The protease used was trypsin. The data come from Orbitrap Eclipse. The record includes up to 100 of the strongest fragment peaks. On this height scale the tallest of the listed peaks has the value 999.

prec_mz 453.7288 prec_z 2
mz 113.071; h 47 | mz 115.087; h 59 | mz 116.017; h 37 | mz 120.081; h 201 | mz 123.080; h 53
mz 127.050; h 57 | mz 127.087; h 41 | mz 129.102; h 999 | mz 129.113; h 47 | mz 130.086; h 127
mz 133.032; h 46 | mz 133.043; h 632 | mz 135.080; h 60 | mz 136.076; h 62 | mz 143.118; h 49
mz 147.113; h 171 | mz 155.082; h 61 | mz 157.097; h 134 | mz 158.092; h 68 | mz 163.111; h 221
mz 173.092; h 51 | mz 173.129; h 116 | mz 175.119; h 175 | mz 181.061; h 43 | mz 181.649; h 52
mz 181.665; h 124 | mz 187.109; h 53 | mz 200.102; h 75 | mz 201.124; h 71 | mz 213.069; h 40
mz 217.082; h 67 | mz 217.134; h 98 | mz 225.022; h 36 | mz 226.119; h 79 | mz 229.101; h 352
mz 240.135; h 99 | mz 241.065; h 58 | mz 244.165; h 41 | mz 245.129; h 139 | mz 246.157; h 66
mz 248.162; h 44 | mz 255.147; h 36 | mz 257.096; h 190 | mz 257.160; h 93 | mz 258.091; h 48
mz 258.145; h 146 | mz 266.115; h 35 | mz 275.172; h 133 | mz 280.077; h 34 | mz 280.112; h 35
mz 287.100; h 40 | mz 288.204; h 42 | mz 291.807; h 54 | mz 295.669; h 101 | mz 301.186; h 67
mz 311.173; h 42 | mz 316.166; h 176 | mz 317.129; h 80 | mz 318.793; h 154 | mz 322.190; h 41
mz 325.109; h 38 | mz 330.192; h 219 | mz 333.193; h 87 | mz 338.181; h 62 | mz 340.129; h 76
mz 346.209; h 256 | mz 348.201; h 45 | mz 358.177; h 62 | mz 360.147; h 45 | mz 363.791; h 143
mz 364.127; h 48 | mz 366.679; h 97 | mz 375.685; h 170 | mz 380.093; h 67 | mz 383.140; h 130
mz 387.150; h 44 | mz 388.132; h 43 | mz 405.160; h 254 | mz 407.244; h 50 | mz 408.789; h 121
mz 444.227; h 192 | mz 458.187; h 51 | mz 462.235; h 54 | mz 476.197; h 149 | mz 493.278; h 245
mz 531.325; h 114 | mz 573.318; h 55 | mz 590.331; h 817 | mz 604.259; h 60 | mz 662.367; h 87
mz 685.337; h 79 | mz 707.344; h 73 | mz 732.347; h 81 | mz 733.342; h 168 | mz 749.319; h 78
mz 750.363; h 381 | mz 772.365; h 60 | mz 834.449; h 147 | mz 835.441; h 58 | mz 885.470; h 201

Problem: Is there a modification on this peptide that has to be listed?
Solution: Yes, record carbamidomethylation on C3.

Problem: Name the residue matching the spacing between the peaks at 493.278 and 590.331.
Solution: The interval measures 97.053 and matches proline (P), residue mass 97.053.

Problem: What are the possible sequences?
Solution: GVC(cam)PFAQK
Certainty: very high, 99%

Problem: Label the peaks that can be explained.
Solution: 147.11 is y1, 275.17 is y2, 346.21 is y3, 493.28 is y4, 590.33 is y5, 295.67 is y5(2+), 750.36 is y6, 375.69 is y6(2+), 157.10 is b2, 317.13 is b3, 130.09 is y1-NH3, 257.16 is y2-H2O, 258.15 is y2-NH3, 733.34 is y6-NH3, 129.10 is a2, 316.17 is internal PFA, 405.16 is internal C(cam)PF, 444.23 is internal PFAQ, 476.20 is internal C(cam)PFA, 120.08 is immonium F, 133.04 is immonium C(cam)